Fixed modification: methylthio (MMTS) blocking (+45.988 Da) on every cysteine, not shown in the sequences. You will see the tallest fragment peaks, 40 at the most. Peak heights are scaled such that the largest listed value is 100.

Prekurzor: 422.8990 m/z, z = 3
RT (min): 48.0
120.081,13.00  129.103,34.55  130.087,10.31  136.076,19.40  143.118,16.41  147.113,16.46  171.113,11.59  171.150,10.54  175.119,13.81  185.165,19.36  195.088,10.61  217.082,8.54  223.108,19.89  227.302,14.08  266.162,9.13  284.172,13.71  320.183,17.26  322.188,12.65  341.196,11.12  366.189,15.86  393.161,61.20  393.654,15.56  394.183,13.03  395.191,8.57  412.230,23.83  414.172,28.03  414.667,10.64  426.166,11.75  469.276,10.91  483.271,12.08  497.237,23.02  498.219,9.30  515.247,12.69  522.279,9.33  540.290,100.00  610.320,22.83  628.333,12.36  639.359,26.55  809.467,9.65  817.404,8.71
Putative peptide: QDTLGLVGAAGHK
Est. probability: 99%
Next best: none in contention
Mods: none | Formula: C54H91N17O18 | Error: +1.9 ppm | Intensity explained: 57% | Backbone bonds with an ion: 9 of 12 | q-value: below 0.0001 | Order not fixed by the main ion series: Q1-L4
Assigned peaks:
- y1, 147.11
- y2, 284.17
- y3, 341.20
- y4, 412.23
- y5, 483.27
- y6, 540.29
- y7, 639.36
- y7++, 320.18
- y9, 809.47
- b5, 515.25
- b6, 628.33
- y1-H2O, 129.10
- y1-NH3, 130.09
- y2-H2O, 266.16
- b5-H2O, 497.24
- b5-NH3, 498.22
- b6-H2O, 610.32
- int LG-CO, 143.12
- int LG, 171.11
- int GH, 195.09
- int DT, 217.08

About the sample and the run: The origin of the sample is Arabidopsis thaliana. Recorded for this sample: strain: Col-0; material: seedlings, 7-day-old; extract: streptavidin pull-down of biotinylated proteins, on-bead trypsin digest. The proteins were cleaved with trypsin. Which instrument and fragmentation? Orbitrap Exploris 480 and HCD.